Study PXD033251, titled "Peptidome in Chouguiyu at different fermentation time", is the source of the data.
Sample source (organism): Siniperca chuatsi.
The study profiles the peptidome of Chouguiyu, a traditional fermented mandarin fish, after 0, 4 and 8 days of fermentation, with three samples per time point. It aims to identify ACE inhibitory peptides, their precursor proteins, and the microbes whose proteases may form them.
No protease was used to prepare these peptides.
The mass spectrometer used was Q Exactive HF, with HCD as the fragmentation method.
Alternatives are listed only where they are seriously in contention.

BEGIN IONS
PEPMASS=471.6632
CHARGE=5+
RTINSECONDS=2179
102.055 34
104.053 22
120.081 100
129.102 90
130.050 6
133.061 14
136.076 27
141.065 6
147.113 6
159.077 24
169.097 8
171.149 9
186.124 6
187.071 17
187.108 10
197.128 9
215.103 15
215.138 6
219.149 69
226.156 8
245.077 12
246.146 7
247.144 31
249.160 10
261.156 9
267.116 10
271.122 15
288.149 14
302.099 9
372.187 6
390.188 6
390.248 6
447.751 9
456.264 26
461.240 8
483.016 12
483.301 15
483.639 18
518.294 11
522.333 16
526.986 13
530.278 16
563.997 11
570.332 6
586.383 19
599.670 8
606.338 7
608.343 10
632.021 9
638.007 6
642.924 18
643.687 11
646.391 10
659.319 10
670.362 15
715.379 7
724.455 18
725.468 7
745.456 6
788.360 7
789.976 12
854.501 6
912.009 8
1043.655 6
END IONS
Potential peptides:
1) FVVDADEMYLKGKLVKKEGGK - 0.99
Modifications: none; Molecular formula: C107H176N26O31S; Monoisotopic mass: 2353.2716 Da; Precursor mass error: +3.4 ppm; Share of listed intensity explained: 73%; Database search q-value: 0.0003
Assignments:
102.055  imm. E
104.053  imm. M
120.081  imm. F
129.102  y1-H2O
136.076  imm. Y
147.113  y1
159.077  DA-CO internal
186.124  y2-H2O
187.071  DA internal
187.108  y2-NH3
215.103  VD internal
219.149  a2
245.077  DE internal
247.144  b2
249.160  y7^3
261.156  y3
302.099  DAD internal
372.187  y4-H2O
461.240  b4
483.301  y13^3
483.639  y13^3 M+1
518.294  y5
522.333  y10^2
526.986  y14^3
586.383  y11^2
608.343  y16^3
632.021  y17^3
642.924  y12^2
646.391  y6
670.362  y18^3
724.455  y13^2
745.456  y7
789.976  y14^2
854.501  y15^2
912.009  y16^2
1043.655  y10